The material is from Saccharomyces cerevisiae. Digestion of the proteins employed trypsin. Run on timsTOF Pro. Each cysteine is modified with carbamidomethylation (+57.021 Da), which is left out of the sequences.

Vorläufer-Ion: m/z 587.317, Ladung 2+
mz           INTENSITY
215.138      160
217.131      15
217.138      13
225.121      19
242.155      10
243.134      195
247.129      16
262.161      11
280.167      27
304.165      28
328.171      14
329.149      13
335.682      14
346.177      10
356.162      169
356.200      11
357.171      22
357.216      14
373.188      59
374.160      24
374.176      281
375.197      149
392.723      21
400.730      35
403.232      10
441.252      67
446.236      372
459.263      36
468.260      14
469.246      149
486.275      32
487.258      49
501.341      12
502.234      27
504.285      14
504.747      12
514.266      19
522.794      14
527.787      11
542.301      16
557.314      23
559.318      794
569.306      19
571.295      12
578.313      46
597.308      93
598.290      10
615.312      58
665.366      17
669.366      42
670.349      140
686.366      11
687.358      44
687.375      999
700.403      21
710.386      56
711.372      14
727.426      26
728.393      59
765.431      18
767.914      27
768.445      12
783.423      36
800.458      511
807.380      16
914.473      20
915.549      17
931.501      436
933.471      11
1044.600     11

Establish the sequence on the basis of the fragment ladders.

At charge 2+, a precursor m/z of 587.317 gives a neutral mass of 1172.619 Da.

We read the y series from the C-terminus, starting from water plus a proton (19.018):
y2 304.165: +285.147 = a gap that fits E + R, or V + W (order open)
y3 375.197: +71.032 = A
y4 446.236: +71.039 = A
y5 559.318: +113.082 = L/I
y6 687.375: +128.057 = Q
y7 800.458: +113.083 = L/I
y8 931.501: +131.043 = M
y9 1044.600: +113.099 = L/I
Step from the last y ion to MH+: 129.03 = E

Start at 1.007 (a proton) and follow the b series from the N-terminus:
b2 243.134: +242.127 = a gap that fits E + L/I, or K + N (order open)
b3 374.176: +131.042 = M
b4 487.258: +113.082 = L/I
b5 615.312: +128.054 = Q
b6 728.393: +113.081 = L/I

The steps fix ELMLQLAA(285.147 Da), where a mass stands for residues that they leave open. Any L could be I.

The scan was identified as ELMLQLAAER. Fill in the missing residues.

- ER: calculated 285.144, observed 285.147
Total: 1172.622 Da calculated, 1172.619 Da from the precursor.

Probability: 99%
Annotation: 215.138 [a2+], 225.121 [b2-H2O+], 243.134 [b2+], 280.167 [y5++], 304.165 [y2+], 335.682 [y6-NH3++], 346.177 [a3+], 356.162 [b3-H2O+], 373.188 [internal-MLQ], 374.176 [b3+], 375.197 [y3+], 400.730 [y7++], 446.236 [y4+], 459.263 [a4+], 469.246 [b4-H2O+], 486.275 [internal-LMLQ], 487.258 [b4+], 522.794 [y9++], 542.301 [y5-NH3+], 559.318 [y5+], 578.313 [p-H2O++], 597.308 [b5-H2O+], 598.290 [b5-NH3+], 615.312 [b5+], 669.366 [y6-H2O+], 670.349 [y6-NH3+], 687.375 [y6+], 700.403 [a6+], 710.386 [b6-H2O+], 711.372 [b6-NH3+], 728.393 [b6+], 783.423 [y7-NH3+], 800.458 [y7+], 914.473 [y8-NH3+], 931.501 [y8+], 1044.600 [y9+]